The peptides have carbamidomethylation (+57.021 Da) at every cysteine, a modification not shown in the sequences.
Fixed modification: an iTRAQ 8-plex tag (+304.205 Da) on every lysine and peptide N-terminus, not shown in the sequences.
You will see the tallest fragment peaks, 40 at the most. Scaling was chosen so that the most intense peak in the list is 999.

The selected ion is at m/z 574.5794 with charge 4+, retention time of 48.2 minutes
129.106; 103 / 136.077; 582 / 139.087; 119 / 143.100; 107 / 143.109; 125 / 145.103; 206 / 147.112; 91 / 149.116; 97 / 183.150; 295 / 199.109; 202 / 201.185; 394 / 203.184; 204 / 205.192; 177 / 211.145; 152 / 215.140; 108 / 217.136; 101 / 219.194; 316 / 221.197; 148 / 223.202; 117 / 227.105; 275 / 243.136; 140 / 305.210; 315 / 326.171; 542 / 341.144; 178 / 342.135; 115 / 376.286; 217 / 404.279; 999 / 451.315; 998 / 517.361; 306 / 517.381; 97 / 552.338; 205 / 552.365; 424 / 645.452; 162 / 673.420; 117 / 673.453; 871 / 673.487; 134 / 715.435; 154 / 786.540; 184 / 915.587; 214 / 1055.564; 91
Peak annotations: y1 (451.315), y2 (552.365), y3 (715.435), y6 (1055.564), b1 (404.279), b2 (517.361), b4 (673.453), b5 (786.540), b6 (915.587), a1 (376.286), int(PL-CO) (183.150), int(PL) (211.145), int(PLD) (326.171), int(PEN) (341.144), imm. Y (136.077), cleaved tag (305.210)
Call: VIGVLEPLDPENYTK
P(correct): 0.99
Runners-up: -
Modifications: only the fixed ones
Formula: C91[13C]14H171N23[15N]2O31
Precursor error: -4.3 ppm
Bonds covered: 9 of 14
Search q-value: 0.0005
Protein's organism: Felis catus
Order not shown by the fragments: G3-V4, P7-D9, P10-N12

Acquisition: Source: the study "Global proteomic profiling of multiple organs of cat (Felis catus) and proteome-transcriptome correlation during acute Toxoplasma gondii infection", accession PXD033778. The sample is from Felis catus. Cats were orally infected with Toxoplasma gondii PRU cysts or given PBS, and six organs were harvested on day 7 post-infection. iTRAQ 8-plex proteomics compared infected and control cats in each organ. Recorded for this sample: time: 7 days post-infection. The protease here was trypsin. Measured on TripleTOF 5600.